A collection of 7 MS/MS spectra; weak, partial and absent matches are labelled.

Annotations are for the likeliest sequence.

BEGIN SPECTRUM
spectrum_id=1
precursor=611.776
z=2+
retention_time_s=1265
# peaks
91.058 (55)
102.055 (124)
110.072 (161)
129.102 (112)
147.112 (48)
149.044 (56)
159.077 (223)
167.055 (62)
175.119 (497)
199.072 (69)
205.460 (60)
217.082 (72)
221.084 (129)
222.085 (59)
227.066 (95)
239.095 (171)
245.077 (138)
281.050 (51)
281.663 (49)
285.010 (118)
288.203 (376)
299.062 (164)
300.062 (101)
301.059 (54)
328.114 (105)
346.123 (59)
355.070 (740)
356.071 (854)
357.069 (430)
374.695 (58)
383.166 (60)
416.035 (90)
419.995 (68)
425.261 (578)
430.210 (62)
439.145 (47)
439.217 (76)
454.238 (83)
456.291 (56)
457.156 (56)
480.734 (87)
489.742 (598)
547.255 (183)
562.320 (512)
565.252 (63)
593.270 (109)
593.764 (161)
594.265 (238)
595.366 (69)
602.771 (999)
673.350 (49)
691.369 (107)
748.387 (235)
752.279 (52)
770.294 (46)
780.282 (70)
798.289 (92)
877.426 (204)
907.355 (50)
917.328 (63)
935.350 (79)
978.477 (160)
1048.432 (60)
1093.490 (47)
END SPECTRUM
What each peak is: 175.119 = y1+ +R, 288.203 = y2+ +L, 425.261 = y3+ +H, 562.320 = y4+ +H, 281.663 = y4++, 748.387 = y5+ +E[+57.0215], 374.695 = y5++, 877.426 = y6+ +E, 439.217 = y6++, 978.477 = y7+ +T, 489.742 = y7++, 1093.490 = y8+ +D, 547.255 = y8++, 245.077 = b2+ +ED, 346.123 = b3+ +T, 798.289 = b6+ +EE[+57.0215]H, 935.350 = b7+ +H, 1048.432 = b8+ +L, 430.210 = y6-H2O++, 480.734 = y7-H2O++, 227.066 = b2-H2O+, 328.114 = b3-H2O+, 457.156 = b4-H2O+, 780.282 = b6-H2O+, 917.328 = b7-H2O+, 102.055 = a1+, 217.082 = a2+, 770.294 = a6+, 907.355 = a7+, 602.771 = p-H2O++, 110.072 = H immonium
Peptide: EDTEE[+57.0215]HHLR
Estimated probability: 0.75
Other candidates: none close

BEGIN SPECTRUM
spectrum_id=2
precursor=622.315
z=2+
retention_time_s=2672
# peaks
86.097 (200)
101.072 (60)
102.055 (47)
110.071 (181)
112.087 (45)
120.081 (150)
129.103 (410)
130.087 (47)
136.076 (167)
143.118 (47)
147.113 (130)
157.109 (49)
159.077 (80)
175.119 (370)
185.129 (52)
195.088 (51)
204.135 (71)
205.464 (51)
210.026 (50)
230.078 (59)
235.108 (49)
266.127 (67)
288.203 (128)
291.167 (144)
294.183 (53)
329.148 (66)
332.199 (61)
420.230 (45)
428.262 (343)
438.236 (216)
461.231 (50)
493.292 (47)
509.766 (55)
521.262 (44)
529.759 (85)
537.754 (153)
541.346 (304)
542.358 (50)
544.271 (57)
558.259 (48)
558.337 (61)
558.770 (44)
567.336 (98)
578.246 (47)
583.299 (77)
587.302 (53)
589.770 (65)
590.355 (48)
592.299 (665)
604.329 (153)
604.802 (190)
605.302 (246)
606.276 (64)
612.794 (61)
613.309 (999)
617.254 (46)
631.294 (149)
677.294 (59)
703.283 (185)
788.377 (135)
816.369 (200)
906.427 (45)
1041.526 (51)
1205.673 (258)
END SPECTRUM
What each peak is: 175.119 = y1+ +R, 428.262 = y4+ +PGV, 541.346 = y5+ +I, 461.231 = y9++, 529.759 = y10++ +H, 493.292 = b5+, 703.283 = b7+ +GD[+37.9469], 816.369 = b8+ +I, 157.109 = y1-H2O+, 677.294 = y6-NH3+, 788.377 = a8+, 613.309 = p-H2O++, 266.127 = internal GHA, 86.097 = L/I immonium, 110.071 = H immonium, 112.087 = R-NH3 immonium
Peptide: KGHAVGDIPGVR with a calcium ion in place of two protons (+37.947 Da) (unlocalised)
Estimated probability: 0.90
Other candidates: none close
From protein: Small ribosomal subunit protein uS12 (RPS23, P62266)
Location: 108-119
Taxon: Homo sapiens

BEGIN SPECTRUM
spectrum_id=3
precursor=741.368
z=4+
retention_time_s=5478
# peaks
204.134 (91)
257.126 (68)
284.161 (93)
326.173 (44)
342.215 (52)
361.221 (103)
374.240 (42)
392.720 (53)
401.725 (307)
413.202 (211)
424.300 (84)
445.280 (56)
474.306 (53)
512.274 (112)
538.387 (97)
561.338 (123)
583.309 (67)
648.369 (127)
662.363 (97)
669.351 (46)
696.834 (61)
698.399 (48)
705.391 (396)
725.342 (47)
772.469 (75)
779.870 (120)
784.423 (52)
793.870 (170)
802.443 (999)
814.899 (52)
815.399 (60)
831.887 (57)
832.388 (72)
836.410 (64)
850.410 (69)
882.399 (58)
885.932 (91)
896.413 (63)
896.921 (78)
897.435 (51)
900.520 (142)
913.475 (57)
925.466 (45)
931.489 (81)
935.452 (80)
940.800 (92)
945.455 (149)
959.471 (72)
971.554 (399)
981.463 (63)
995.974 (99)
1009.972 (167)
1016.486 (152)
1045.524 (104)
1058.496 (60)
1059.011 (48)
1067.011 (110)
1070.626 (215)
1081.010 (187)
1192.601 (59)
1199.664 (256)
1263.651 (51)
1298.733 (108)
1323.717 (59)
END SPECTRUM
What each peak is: 361.221 = y3+ +VSR, 474.306 = y4+ +L, 561.338 = y5+ +S, 648.369 = y6+ +S, 705.391 = y7+ +G, 802.443 = y8+ +P, 401.725 = y8++, 931.489 = y9+ +E, 1045.524 = y10+ +N, 1192.601 = y11+ +F, 1263.651 = y12+ +A, 995.974 = y19++, 940.800 = y28+++, 257.126 = b4+, 793.870 = b17++, 850.410 = b18++ +I, 885.932 = b19++ +A, 959.471 = b20++ +F, 1016.486 = b21++ +N, 1081.010 = b22++ +E, 392.720 = y8-H2O++, 913.475 = y9-H2O+
Peptide: AAGGIELFVGGIGPDGHIAFNEPGSSLVSR and a calcium ion in place of two protons (+37.947 Da), position not fixed by the fragments
Estimated probability: 0.40
Other candidates: none close

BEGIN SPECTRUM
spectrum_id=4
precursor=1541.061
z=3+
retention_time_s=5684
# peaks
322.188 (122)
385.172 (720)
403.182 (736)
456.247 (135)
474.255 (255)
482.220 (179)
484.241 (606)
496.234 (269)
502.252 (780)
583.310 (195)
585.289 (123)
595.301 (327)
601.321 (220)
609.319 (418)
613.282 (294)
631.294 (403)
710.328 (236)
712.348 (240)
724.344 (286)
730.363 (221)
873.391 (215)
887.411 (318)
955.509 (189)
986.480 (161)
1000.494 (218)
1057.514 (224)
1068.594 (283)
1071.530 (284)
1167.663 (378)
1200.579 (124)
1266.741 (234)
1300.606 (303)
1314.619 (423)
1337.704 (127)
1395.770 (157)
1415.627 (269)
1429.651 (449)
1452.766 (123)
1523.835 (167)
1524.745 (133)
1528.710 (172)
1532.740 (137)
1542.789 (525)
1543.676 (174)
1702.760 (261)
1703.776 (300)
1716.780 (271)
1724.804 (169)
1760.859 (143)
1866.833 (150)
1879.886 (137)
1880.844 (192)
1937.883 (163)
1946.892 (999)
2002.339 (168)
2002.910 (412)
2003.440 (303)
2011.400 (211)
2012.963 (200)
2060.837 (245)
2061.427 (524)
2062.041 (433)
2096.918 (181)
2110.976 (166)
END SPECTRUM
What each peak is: 322.188 = y2+ +FR, 482.220 = y3+ +C[+57.0215], 595.301 = y4+ +I, 710.328 = y5+ +D, 873.391 = y6+ +Y, 986.480 = y7+ +L, 1057.514 = y8+ +A, 1300.606 = y10+ +NE, 1415.627 = y11+ +D, 1528.710 = y12+ +I, 1702.760 = y13+ +C[+71.0371], 403.182 = b4+, 502.252 = b5+ +V, 601.321 = b6+ +V, 730.363 = b7+ +E, 1937.883 = y32-NH3++, 385.172 = b4-H2O+, 484.241 = b5-H2O+, 583.310 = b6-H2O+, 712.348 = b7-H2O+, 474.255 = a5+, 456.247 = internal LVEN, 1703.776 = y13+ isotope
Peptide: VSDTVVEPYNATLSIHQLVENTDETYC[+71.0371]IDNEALYDIC[+57.0215]FR
Estimated probability: 0.40
Other candidates: none close

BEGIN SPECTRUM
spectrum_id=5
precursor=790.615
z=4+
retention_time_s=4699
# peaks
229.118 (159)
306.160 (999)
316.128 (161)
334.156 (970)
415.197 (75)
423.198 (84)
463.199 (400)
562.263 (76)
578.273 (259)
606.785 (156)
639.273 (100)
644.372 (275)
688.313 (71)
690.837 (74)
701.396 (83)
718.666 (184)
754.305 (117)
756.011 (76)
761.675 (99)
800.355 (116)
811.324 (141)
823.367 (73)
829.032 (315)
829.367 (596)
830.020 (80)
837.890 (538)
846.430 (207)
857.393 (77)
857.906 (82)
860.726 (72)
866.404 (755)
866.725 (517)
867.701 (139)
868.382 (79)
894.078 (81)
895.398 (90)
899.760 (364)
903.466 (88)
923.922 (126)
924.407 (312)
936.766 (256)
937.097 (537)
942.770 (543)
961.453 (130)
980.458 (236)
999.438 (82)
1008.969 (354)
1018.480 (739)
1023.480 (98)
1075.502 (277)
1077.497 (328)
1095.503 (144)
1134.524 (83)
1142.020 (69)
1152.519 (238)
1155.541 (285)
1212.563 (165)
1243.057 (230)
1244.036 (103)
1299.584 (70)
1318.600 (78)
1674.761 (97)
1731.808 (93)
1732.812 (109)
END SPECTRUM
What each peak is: 644.372 = y5+, 846.430 = y7+ +SD, 961.453 = y8+ +D, 1018.480 = y9+ +G, 1212.563 = y10+ +H[+57.0215], 606.785 = y10++, 688.313 = y11++ +Y, 1731.808 = y15+, 866.404 = y15++, 923.922 = y16++ +D, 980.458 = y17++ +I, 1008.969 = y18++ +G, 1077.497 = y19++ +H, 718.666 = y19+++, 1142.020 = y20++ +E, 761.675 = y20+++, 1243.057 = y22++ +SD, 829.032 = y22+++, 1299.584 = y23++ +I, 866.725 = y23+++, 899.760 = y24+++ +V, 942.770 = y25+++ +E, 334.156 = b2+ +FW, 463.199 = b3+ +E, 562.263 = b4+ +V, 857.393 = y15-H2O++, 306.160 = a2+, 229.118 = internal EV, 316.128 = internal WE, 415.197 = internal WEV, 423.198 = internal HGID, 829.367 = y22+++ isotope, 1732.812 = y15+ isotope
Peptide: FWEVISDEHGIDPTGTYH[+57.0215]GDSDLQLDR
Estimated probability: 0.45
Other candidates: FWEVISDEHGID[+57.0215]PTGTYHGDSDLQLDR (0.15); FWEVISDEHGIDPTGTYHGD[+57.0215]SDLQLDR (0.05)

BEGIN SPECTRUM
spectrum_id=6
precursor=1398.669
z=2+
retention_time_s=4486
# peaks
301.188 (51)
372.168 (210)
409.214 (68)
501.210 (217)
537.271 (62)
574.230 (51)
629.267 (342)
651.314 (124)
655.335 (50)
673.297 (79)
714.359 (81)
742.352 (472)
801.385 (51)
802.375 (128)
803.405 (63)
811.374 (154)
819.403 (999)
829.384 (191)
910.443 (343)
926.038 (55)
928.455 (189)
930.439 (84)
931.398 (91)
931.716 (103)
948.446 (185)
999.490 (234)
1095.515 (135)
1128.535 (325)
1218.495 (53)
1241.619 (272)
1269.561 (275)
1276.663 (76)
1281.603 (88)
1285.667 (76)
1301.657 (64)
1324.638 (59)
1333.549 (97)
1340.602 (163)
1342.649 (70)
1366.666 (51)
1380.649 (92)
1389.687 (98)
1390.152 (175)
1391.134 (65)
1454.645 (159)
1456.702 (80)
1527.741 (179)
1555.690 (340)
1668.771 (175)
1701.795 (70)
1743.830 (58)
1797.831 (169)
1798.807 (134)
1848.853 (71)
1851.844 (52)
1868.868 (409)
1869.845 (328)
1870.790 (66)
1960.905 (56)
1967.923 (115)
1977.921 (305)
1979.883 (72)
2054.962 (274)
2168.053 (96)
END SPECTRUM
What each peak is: 409.214 = y3+ +M[+31.9898]VK, 537.271 = y4+ +Q, 651.314 = y5+ +N, 819.403 = y7+ +PA, 948.446 = y8+ +E, 1095.515 = y9+ +F, 2054.962 = y18+, 2168.053 = y19+ +L, 1281.603 = y22++ +HEQ, 372.168 = b3+ +AYH, 501.210 = b4+ +E, 629.267 = b5+ +Q, 742.352 = b6+ +L, 1701.795 = b15+, 1848.853 = b16+ +F, 1977.921 = b17+ +E, 802.375 = y7-NH3+, 930.439 = y8-H2O+, 714.359 = a6+, 1390.152 = p-NH3++, 574.230 = internal PANQM[+31.9898], 673.297 = internal PANQM[+31.9898]V
Peptide: AYHEQLTVAEITNAC[+57.0215]FEPANQM[+31.9898]VK
Estimated probability: 0.40
Other candidates: none close

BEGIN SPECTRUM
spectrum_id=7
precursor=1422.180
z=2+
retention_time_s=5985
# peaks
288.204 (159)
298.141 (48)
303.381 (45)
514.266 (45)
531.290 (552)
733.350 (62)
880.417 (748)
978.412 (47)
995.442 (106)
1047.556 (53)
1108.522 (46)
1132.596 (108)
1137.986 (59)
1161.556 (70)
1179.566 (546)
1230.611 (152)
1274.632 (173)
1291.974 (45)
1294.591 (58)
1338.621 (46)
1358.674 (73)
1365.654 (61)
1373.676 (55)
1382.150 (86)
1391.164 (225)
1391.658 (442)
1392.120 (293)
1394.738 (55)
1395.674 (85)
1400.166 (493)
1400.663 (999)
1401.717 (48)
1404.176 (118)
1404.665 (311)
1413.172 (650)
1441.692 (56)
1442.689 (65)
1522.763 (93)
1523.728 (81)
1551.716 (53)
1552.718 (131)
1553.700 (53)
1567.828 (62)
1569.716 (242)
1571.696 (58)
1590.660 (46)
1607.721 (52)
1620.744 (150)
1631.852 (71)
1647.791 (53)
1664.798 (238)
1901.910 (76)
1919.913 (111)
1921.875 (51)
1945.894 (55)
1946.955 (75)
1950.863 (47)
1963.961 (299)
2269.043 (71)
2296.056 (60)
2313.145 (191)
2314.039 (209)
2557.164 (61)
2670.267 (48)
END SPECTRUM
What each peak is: 288.204 = y2+ +IR, 531.290 = y4+ +NE, 733.350 = y6+ +SD, 880.417 = y7+ +F, 995.442 = y8+ +D, 1108.522 = y9+ +I, 1179.566 = y10+ +A, 1294.591 = y11+ +D, 1569.716 = y13+ +QF, 1274.632 = b12+, 1664.798 = b15+ +QFD, 514.266 = y4-NH3+, 978.412 = y8-NH3+, 1161.556 = y10-H2O+, 1551.716 = y13-H2O+, 1137.986 = y20-NH3++, 2296.056 = b21-NH3+, 1413.172 = p-H2O++
Peptide: IPVIENLGATLDQFDAIDFSDNEIR and a calcium ion in place of two protons (+37.947 Da), position not fixed by the fragments
Estimated probability: 0.40
Other candidates: none close

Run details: The origin of the sample is Homo sapiens. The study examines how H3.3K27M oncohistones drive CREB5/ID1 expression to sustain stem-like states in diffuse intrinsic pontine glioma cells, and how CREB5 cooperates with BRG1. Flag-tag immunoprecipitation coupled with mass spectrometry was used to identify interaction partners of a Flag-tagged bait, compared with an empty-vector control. Recorded for this sample: material: anti-Flag immunoprecipitate from whole-cell lysate; extract: Flag affinity pull-down, SDS-PAGE gel bands. Protein cleavage by trypsin. Tandem mass spectra were obtained on Q Exactive HF by means of HCD fragmentation.